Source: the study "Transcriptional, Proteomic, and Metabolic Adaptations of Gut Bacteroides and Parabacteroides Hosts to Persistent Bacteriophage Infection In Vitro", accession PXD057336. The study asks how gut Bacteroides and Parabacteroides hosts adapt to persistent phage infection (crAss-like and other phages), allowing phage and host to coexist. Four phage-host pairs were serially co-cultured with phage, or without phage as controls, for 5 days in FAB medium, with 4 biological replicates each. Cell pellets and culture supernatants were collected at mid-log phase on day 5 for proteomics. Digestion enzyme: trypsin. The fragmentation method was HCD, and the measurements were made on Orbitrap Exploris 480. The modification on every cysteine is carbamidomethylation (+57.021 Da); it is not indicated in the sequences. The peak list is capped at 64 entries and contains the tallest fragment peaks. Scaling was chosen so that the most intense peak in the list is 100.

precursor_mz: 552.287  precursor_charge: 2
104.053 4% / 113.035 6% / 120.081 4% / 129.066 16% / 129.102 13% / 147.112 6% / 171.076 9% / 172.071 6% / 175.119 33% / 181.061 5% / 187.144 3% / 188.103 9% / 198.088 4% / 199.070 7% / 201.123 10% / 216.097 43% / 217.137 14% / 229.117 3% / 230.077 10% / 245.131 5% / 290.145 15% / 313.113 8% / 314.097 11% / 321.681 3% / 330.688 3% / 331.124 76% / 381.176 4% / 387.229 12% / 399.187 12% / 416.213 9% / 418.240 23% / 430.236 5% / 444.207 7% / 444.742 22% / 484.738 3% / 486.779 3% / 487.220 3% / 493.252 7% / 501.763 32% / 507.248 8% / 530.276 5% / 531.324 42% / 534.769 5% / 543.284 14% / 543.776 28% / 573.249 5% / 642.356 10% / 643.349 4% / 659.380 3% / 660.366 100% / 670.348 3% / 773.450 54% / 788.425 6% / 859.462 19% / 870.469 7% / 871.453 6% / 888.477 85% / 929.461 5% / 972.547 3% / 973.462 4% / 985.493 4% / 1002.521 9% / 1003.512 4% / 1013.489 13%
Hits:
  TNDIELKDR (highly likely)
Modifications: none
Monoisotopic mass: 1102.5619 Da
Intensity explained: 78%
Backbone bonds with an ion: 8 of 8
Observed mass: 1102.559 Da
Identified fragments: 175.119 -> y1, 188.103 -> a2, 198.088 -> b2-H2O, 199.070 -> b2-NH3, 201.123 -> internal DI-CO, 216.097 -> b2, 229.117 -> internal DI, 230.077 -> internal ND, 290.145 -> y2, 313.113 -> b3-H2O, 314.097 -> b3-NH3, 321.681 -> y5-H2O++, 330.688 -> y5++, 331.124 -> b3, 387.229 -> y6++, 416.213 -> a4, 418.240 -> y3, 444.207 -> b4, 444.742 -> y7++, 493.252 -> y8-NH3++, 501.763 -> y8++, 531.324 -> y4, 543.284 -> prec-H2O++, 543.776 -> prec-NH3++, 573.249 -> b5, 642.356 -> y5-H2O, 660.366 -> y5, 773.450 -> y6, 870.469 -> y7-H2O, 871.453 -> y7-NH3, 888.477 -> y7, 929.461 -> b8, 985.493 -> y8-NH3, 1002.521 -> y8